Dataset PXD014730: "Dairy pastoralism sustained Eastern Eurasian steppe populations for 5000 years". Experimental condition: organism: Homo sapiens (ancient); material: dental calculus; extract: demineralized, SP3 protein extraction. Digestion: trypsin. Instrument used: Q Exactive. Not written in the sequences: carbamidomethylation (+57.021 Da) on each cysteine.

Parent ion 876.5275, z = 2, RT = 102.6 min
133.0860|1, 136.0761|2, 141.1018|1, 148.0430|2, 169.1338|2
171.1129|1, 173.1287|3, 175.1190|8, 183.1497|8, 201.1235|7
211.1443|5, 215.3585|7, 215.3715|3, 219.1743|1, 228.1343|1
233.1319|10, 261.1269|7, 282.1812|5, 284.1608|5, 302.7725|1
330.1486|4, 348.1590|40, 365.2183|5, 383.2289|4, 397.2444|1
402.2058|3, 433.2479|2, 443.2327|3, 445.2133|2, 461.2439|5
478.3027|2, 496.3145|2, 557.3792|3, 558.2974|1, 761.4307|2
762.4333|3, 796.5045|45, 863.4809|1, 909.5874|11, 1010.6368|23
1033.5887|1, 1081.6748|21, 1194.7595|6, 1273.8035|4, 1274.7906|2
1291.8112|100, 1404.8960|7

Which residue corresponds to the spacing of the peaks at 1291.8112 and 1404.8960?
The interval measures 113.0848 and matches leucine or isoleucine (L/I), residue mass 113.0841.

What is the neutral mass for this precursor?
The neutral mass is 1751.040 Da, from (m/z − 1.00728) × 2.

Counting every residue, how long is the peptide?
Length: 17 residues.

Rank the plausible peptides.
SLM(ox)LPIATLPAAGLLVR
Reliability: confident

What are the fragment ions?
175.1190	y1 +R
557.3792	y5
796.5045	y8 +PAA
909.5874	y9 +L
1010.6368	y10 +T
1081.6748	y11 +A
1194.7595	y12 +I
1291.8112	y13 +P
1404.8960	y14 +L
201.1235	b2 +SL
348.1590	b3 +M(ox)
461.2439	b4 +L
558.2974	b5 +P
1273.8035	y13-H2O
1274.7906	y13-NH3
284.1608	b3-CH4SO
330.1486	b3-H2O
397.2444	b4-CH4SO
443.2327	b4-H2O
173.1287	a2
433.2479	a4
171.1129	internal GL
183.1497	internal LP-CO
211.1443	internal LP
233.1319	internal LM(ox)-CO
261.1269	internal LM(ox)
282.1812	internal PIA
383.2289	internal PIAT
496.3145	internal PIATL